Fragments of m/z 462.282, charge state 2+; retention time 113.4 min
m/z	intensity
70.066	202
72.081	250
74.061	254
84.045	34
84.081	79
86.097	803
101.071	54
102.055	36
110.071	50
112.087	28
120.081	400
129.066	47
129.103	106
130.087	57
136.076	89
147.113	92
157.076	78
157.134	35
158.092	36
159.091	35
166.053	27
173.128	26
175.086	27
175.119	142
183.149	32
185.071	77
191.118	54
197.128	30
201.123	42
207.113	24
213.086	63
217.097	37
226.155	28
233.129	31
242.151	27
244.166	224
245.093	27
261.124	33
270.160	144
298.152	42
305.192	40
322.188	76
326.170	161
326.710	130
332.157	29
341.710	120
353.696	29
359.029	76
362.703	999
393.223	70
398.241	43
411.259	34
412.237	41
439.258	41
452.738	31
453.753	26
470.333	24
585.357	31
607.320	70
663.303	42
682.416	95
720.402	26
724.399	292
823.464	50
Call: GALPDLLPK, 0.99
Mods: none
Explained intensity: 34%
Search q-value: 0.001
Protein match: Serine/threonine-protein kinase mig-15 (mig-15, Q23356)
Protein positions: 657-665
Observed mass: 922.549 Da
Stretches of unproven order: G1-A2
Fragment annotation:
m/z 147.113: y1
m/z 244.166: y2
m/z 470.333: y4
m/z 585.357: y5
m/z 682.416: y6
m/z 341.710: y6^2
m/z 129.066: b2
m/z 242.151: b3
m/z 129.103: y1-H2O
m/z 130.087: y1-NH3
m/z 226.155: y2-H2O
m/z 101.071: a2
m/z 326.170: internal LPD
m/z 439.258: internal LPDL
m/z 70.066: imm P
m/z 84.081: imm K-NH3
m/z 86.097: imm L/I

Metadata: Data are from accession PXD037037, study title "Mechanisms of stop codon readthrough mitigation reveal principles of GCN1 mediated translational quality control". Organisms in this study: Caenorhabditis elegans and Homo sapiens. enzyme=trypsin. Fragment spectra were generated by HCD and measured on Q Exactive HF.